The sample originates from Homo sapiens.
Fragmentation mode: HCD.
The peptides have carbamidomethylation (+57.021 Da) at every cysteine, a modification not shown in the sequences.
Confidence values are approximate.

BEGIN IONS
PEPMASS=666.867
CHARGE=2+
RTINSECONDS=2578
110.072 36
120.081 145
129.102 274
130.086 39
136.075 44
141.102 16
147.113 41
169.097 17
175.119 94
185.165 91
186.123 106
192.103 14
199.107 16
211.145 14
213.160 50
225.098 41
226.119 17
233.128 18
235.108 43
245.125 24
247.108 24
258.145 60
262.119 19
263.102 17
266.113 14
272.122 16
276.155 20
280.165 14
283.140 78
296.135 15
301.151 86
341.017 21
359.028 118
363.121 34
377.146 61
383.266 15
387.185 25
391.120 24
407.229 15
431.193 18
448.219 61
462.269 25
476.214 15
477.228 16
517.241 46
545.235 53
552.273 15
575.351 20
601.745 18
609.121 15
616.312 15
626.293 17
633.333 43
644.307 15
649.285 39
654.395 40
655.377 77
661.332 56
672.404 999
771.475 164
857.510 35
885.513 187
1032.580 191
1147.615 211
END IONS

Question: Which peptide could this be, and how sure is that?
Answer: GKDFNVPLSISR - high, 99%

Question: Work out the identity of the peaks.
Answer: y6 at 672.404, y10 at 1147.615, y9 at 1032.580, y8 at 885.513, y7 at 771.475, immonium F at 120.081, b2 at 186.123, y1 at 175.119, b3 at 301.151, b3-H2O at 283.140, y6-NH3 at 655.377, int(DFN) at 377.146, b4 at 448.219, b6 at 661.332, b5-NH3 at 545.235, a6 at 633.333, int(DF-CO) at 235.108, y6-H2O at 654.395, y4 at 462.269, y2-NH3 at 245.125, y5 at 575.351, int(FN) at 262.119, b4-NH3 at 431.193, b2-NH3 at 169.097, int(DF) at 263.102, int(DFNV) at 476.214, b6-NH3 at 644.307, int(PL) at 211.145

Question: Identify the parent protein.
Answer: PDZ and LIM domain protein 7 (PDLIM7, Q9NR12), residues 21 to 32.

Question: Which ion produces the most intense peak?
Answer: Ion: y6. m/z: 672.404. Corresponds to the last 6 residues (PLSISR), charge 1+.

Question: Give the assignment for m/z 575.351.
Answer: The annotation at m/z 575.351 is y5, which stands for the last 5 residues (LSISR), charge 1+.